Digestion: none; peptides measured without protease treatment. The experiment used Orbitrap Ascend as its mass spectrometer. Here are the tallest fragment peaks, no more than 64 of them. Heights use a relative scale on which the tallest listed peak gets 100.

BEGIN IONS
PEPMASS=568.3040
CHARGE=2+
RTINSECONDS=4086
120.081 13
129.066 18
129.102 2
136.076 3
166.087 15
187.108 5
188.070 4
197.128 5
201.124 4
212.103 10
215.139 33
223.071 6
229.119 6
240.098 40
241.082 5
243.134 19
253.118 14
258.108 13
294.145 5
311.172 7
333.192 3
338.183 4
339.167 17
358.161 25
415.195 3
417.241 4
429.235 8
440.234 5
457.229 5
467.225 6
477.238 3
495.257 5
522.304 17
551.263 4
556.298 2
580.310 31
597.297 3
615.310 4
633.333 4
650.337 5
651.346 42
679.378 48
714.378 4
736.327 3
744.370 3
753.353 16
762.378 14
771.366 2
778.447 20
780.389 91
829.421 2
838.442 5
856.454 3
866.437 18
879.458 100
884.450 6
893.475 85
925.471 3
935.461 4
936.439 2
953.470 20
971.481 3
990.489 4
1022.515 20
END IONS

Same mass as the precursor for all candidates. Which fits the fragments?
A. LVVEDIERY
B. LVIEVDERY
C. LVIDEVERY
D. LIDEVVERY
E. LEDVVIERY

Final answer: E, LEDVVIERY.

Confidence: 99%
Assigned peaks: Y immonium = 136.076, a2 = 215.139, b2 = 243.134, y2 = 338.183, b3 = 358.161, a4 = 429.235, b4 = 457.229, y3 = 467.225, b5 = 556.298, y4 = 580.310, y5 = 679.378, y6 = 778.447, y7 = 893.475, y8 = 1022.515
Another precursor seems to contribute: EQVEERLSF (2+, m/z 568.78): y1 = 166.087, y2 = 253.118, b2 = 258.108, y4 = 522.304, y5 = 651.346, b6 = 771.366, y6 = 780.389, y7 = 879.458, b7 = 884.450, b8 = 971.481